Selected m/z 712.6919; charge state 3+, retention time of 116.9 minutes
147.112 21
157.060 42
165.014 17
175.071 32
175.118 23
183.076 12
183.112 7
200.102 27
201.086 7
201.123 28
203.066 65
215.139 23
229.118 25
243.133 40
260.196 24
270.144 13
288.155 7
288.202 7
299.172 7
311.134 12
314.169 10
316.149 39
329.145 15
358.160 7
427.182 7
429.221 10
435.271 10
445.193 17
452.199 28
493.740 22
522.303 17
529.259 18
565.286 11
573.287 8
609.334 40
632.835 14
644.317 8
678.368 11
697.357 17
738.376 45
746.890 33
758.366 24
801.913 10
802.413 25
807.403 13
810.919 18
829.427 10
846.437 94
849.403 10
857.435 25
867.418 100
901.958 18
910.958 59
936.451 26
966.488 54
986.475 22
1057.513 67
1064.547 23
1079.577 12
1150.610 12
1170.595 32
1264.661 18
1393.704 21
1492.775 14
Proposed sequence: KSDLEANVEALVEESSFLR, fairly high, 90%
Molecular formula: C92H150N24O34 | Cleavages seen: 14 of 18 | Measured neutral mass: 2135.054 Da
Marked peaks: 157.060 int. SS-H2O; 175.071 int. SS; 175.118 y1; 183.076 int. EA-H2O; 201.086 int. EA; 201.123 int. DL-CO; 203.066 int. SD; 215.139 int. LE-CO; 229.118 int. DL; 243.133 int. LE; 288.202 y2; 314.169 int. LEA; 316.149 int. SDL; 358.160 int. DLE; 429.221 b8++; 435.271 y3; 445.193 int. SDLE; 493.740 b9++; 522.303 y4; 529.259 b10++; 573.287 b5; 609.334 y5; 644.317 b6; 738.376 y6; 746.890 y13++; 758.366 b7; 849.403 y7-H2O; 857.435 b8; 867.418 y7; 966.488 y8; 986.475 b9; 1057.513 b10; 1079.577 y9; 1150.610 y10; 1170.595 b11

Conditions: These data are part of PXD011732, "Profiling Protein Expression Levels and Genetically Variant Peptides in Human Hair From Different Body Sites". The sample derives from Homo sapiens. The protein sample was treated with trypsin for digestion. Spectra were acquired by HCD fragmentation; the instrument was Q Exactive.